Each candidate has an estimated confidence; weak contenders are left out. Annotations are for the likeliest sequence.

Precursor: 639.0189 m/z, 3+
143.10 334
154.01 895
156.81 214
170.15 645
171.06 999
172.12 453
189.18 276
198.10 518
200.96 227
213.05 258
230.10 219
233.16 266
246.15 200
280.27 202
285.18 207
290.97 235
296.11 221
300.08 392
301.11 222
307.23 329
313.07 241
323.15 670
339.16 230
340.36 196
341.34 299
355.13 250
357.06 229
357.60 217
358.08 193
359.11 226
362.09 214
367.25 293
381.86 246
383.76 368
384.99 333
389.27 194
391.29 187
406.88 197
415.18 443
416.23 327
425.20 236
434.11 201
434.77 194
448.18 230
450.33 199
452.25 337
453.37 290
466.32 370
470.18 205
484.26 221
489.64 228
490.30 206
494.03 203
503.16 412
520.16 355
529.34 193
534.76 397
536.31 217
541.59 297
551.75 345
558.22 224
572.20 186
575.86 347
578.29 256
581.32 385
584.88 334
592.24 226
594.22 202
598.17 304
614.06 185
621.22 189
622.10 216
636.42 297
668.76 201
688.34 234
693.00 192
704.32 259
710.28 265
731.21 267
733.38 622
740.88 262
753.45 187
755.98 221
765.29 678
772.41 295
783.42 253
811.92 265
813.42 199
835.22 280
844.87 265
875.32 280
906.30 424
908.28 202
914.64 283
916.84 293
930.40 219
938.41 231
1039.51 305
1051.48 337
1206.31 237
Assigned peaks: 143.10: b2, 171.06: y2-H2O, 189.18: y2, 688.34: b7, 710.28: y7, 835.22: b8, 906.30: b9
Match: AAFPMAVM[+15.9949]AIEGLVLPVGI
Reliability: moderate
Also possible: AAFPM[+15.9949]AVMAIEGLVLPVGI (very low)
Positional isomers that this scan does not fully resolve.
Taxon: Trichodesmium erythraeum

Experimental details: The sample is from Trichodesmium erythraeum IMS101. The sample: strain: IMS101. The peptides come from proteins digested with trypsin. Source instrument: Orbitrap Fusion. Expect fragment mass errors of up to 0.5 m/z.